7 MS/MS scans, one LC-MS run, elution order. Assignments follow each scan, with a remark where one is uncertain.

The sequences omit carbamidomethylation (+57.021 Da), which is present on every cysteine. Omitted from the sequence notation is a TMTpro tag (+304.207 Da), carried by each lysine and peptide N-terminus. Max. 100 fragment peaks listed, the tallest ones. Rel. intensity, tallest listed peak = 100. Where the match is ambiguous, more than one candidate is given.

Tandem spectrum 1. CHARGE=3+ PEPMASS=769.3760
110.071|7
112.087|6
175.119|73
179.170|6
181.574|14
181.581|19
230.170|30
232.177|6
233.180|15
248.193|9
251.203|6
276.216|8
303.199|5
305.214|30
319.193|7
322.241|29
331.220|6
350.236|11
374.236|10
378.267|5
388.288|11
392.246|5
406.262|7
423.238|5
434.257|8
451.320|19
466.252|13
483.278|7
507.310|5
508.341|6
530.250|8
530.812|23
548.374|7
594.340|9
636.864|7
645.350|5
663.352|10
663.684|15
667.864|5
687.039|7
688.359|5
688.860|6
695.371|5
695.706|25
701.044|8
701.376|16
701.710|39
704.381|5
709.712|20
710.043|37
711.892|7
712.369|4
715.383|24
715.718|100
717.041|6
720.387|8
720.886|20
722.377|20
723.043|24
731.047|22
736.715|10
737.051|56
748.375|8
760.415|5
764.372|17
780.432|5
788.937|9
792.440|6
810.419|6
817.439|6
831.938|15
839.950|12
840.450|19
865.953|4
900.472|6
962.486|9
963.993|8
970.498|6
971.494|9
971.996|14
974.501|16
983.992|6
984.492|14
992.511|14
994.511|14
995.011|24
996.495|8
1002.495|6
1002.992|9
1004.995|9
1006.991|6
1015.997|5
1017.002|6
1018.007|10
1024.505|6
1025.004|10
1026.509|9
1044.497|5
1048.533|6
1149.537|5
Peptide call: TTSPTAESVRPTES(ph)M(ox)RR (65%) / TTSPTAESVRPT(ph)ESM(ox)RR (15%) / TTSPTAES(ph)VRPTESM(ox)RR (5%)
The doubt is over which residue is modified.
Protein's organism: Mus musculus
Ion assignments, assuming the first:
* 112.087 = imm R-NH3
* 175.119 = y1
* 305.214 = cleaved tag
* 331.220 = y2
* 378.267 = a1
* 406.262 = b1
* 507.310 = b2
* 594.340 = b3
* 667.864 = b10^2
* 736.715 = parent-H3PO4^3
* 792.440 = b5
* 865.953 = b14-H3PO4^2
* 974.501 = b7-H2O
* 992.511 = b7

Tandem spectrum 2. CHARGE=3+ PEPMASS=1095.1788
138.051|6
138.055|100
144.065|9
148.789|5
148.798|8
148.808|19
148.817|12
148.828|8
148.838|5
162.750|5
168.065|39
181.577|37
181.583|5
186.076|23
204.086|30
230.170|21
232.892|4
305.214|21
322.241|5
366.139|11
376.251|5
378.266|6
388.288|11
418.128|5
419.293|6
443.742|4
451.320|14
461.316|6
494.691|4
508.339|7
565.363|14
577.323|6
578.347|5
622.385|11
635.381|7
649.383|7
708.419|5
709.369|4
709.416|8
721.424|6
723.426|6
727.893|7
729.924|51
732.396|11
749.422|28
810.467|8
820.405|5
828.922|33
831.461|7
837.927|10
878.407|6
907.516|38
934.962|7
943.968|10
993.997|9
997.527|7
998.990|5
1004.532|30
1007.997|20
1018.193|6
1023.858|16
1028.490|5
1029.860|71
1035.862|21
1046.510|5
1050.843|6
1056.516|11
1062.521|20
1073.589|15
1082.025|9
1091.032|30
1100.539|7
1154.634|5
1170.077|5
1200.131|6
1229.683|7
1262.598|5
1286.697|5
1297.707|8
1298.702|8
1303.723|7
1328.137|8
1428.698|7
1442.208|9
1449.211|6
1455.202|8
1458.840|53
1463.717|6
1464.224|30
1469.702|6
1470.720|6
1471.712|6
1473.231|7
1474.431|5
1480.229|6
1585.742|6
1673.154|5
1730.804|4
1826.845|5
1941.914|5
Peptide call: RSSNPPARSQS(ph)SDTEQPS(ph)PTSGGGK (60%) / RSSNPPARS(ph)QSSDTEQPS(ph)PTSGGGK (35%) / RSSNPPARSQSS(ph)DTEQPS(ph)PTSGGGK (5%)
The doubt is over which residue is modified.
Protein's organism: Mus musculus
Ion assignments, assuming the first:
* 305.214 = cleaved tag
* 451.320 = y1
* 461.316 = b1
* 508.339 = y2
* 565.363 = y3
* 577.323 = b8-NH3^2
* 622.385 = y4
* 635.381 = b3
* 709.416 = y5
* 721.424 = a4
* 727.893 = b11-H3PO4^2
* 732.396 = b4-NH3
* 749.422 = b4
* 810.467 = y6
* 820.405 = b12^2
* 828.922 = b13-H3PO4^2
* 907.516 = y7
* 943.968 = b15-H3PO4^2
* 1007.997 = b16-H3PO4^2
* 1062.521 = parent-H3PO4^3
* 1073.589 = y9-H3PO4

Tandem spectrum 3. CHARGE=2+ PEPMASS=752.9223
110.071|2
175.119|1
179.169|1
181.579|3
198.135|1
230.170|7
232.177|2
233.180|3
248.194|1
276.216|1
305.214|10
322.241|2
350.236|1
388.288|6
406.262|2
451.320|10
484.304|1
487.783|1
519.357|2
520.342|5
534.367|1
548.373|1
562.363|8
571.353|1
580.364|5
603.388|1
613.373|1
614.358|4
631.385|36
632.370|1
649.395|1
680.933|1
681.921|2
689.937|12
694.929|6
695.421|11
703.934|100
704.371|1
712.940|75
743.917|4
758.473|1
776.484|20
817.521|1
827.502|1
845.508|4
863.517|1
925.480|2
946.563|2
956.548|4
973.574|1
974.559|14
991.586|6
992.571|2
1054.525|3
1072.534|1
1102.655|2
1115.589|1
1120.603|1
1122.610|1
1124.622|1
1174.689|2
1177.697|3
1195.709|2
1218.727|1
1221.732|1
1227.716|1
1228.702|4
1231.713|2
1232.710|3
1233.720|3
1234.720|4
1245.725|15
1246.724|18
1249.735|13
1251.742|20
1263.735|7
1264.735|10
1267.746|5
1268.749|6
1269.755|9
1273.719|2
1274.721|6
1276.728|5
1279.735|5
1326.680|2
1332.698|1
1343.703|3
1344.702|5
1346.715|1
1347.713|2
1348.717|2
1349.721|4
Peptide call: TRS(ph)PVEK (99%)
Bond coverage: 5 of 6
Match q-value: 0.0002
Protein's organism: Mus musculus
Ion assignments:
* 305.214 = cleaved tag
* 406.262 = b1
* 451.320 = y1
* 534.367 = a2
* 562.363 = b2
* 580.364 = y2
* 631.385 = b3-H3PO4
* 703.934 = parent-H3PO4^2
* 743.917 = parent-H2O^2
* 758.473 = y4-H2O
* 776.484 = y4
* 827.502 = b5-H3PO4
* 845.508 = y5-H3PO4
* 925.480 = b5
* 956.548 = b6-H3PO4
* 1054.525 = b6

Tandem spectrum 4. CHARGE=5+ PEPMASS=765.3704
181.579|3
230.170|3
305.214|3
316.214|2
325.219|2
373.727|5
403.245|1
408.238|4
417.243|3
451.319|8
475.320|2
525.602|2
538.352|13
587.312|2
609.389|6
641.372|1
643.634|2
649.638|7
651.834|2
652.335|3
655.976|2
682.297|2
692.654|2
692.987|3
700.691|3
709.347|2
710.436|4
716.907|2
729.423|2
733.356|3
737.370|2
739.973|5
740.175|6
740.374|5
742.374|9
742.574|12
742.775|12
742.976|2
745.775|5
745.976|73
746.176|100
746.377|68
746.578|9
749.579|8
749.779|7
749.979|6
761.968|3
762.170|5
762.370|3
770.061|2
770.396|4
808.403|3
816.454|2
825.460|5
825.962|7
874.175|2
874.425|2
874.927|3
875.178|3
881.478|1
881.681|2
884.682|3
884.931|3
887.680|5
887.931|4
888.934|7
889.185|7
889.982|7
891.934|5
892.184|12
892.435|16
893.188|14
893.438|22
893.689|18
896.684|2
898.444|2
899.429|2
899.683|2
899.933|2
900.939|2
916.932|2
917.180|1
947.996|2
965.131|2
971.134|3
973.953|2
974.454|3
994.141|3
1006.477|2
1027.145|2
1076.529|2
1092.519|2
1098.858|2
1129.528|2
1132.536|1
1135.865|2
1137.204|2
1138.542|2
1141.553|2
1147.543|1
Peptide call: GLRDS(ph)PSSSEDREEDEPSSRPVTSQTASK (35%) / GLRDSPS(ph)SSEDREEDEPSSRPVTSQTASK (25%) / GLRDSPSS(ph)SEDREEDEPSSRPVTSQTASK (15%) / GLRDSPSSS(ph)EDREEDEPSSRPVTSQTASK (10%)
The doubt is over which residue is modified.
Protein's organism: Mus musculus
Ion assignments, assuming the first:
* 305.214 = cleaved tag
* 316.214 = b3^2
* 373.727 = b4^2
* 408.238 = b5-H3PO4^2
* 451.319 = y1
* 475.320 = b2
* 538.352 = y2
* 587.312 = b9-H3PO4^2
* 609.389 = y3
* 651.834 = b10-H3PO4^2
* 682.297 = b15^3
* 709.347 = b11-H3PO4^2
* 710.436 = y4
* 729.423 = b4-NH3
* 745.775 = parent-H3PO4^5
* 761.968 = parent-NH3^5
* 762.170 = parent-NH3^5 M+1
* 762.370 = parent-NH3^5 M+2
* 770.061 = y18^3
* 770.396 = y18^3 M+1
* 808.403 = y19^3
* 816.454 = y13-H2O^2
* 825.460 = y13^2
* 825.962 = y13^2 M+1
* 889.982 = y14^2
* 973.953 = b15-H3PO4^2
* 974.454 = b15-H3PO4^2 M+1
* 1076.529 = y17^2

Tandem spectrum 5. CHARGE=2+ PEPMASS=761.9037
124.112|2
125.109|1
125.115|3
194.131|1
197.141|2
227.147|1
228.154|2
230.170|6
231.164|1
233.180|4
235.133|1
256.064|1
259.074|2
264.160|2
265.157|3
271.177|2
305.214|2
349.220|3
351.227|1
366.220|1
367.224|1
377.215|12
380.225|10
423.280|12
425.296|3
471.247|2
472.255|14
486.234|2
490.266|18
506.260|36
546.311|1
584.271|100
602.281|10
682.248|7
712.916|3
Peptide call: SLEAAS(ph)EK (40%) / S(ph)LEAASEK (20%) / none of these (40%)
The doubt is over which residue is modified.
Ion assignments, assuming the first:
* 305.214 = cleaved tag
* 712.916 = parent-H3PO4^2

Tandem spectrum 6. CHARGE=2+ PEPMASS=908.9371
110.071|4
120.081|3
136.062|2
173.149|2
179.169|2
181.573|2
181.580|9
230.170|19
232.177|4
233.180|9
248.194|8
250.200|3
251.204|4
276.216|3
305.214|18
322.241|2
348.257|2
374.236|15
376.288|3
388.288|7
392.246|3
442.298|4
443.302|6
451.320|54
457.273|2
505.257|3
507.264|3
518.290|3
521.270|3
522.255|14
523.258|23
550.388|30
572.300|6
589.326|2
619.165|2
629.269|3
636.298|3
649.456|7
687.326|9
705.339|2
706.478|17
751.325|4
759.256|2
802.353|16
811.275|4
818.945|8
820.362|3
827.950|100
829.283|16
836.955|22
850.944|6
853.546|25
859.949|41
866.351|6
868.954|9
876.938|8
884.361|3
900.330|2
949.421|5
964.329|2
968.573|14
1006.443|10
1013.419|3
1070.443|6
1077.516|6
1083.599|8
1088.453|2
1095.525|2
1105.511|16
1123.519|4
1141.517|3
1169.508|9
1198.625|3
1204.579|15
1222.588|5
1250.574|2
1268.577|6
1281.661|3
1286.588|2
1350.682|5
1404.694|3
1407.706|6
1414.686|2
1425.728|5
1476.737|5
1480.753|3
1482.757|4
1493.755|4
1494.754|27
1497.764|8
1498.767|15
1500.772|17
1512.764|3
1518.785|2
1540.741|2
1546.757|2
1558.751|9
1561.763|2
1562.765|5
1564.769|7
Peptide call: S(ph)M(ox)DDDFGVVK (99%)
Bond coverage: 8 of 9
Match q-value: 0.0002
Protein's organism: Mus musculus
Ion assignments:
* 120.081 = imm F
* 305.214 = cleaved tag
* 451.320 = y1
* 521.270 = b2-H3PO4
* 550.388 = y2
* 636.298 = b3-H3PO4
* 649.456 = y3
* 706.478 = y4
* 751.325 = b4-H3PO4
* 853.546 = y5
* 859.949 = parent-H3PO4^2
* 866.351 = b5-H3PO4
* 876.938 = parent-CH4SO^2
* 900.330 = b5-CH4SO
* 964.329 = b5
* 968.573 = y6
* 1013.419 = b6-H3PO4
* 1070.443 = b7-H3PO4
* 1083.599 = y7
* 1169.508 = b8-H3PO4
* 1198.625 = y8
* 1268.577 = b9-H3PO4
* 1281.661 = y9-CH4SO

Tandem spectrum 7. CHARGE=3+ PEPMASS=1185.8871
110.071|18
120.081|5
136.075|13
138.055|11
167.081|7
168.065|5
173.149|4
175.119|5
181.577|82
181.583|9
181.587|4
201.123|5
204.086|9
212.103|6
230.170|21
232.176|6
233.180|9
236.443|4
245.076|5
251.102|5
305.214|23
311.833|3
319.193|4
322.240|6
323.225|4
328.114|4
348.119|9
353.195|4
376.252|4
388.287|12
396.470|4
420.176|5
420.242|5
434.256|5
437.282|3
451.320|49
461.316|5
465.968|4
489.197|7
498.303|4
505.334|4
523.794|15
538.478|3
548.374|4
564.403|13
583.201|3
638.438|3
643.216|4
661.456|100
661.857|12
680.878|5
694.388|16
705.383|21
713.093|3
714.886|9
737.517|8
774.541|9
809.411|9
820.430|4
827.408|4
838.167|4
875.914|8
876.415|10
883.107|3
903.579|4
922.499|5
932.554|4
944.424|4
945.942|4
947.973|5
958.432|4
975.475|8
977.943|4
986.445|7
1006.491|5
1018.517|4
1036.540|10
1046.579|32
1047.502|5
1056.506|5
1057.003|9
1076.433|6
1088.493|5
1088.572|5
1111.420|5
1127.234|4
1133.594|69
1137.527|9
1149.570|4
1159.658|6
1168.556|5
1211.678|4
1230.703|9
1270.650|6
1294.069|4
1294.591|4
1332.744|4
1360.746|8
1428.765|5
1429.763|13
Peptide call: REDLLDLAES(ph)PNAS(ph)DTECGDEIPLK (50%) / REDLLDLAES(ph)PNASDT(ph)ECGDEIPLK (50%)
The doubt is over which residue is modified.
Protein's organism: Mus musculus
Ion assignments, assuming the first:
* 305.214 = cleaved tag
* 353.195 = b3^2
* 451.320 = y1
* 461.316 = b1
* 523.794 = b6^2
* 564.403 = y2
* 661.456 = y3
* 705.383 = b3
* 714.886 = b10-H3PO4^2
* 774.541 = y4
* 820.430 = b12-H3PO4^2
* 903.579 = y5
* 1046.579 = b6
* 1159.658 = b7
* 1230.703 = b8
* 1428.765 = b10-H3PO4

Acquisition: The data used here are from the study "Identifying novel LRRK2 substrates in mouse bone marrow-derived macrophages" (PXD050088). Species of origin: Mus musculus. Experimental condition: material: bone marrow-derived macrophages. The proteins had been digested by trypsin. The spectra come from Orbitrap Eclipse, and fragmentation was by HCD.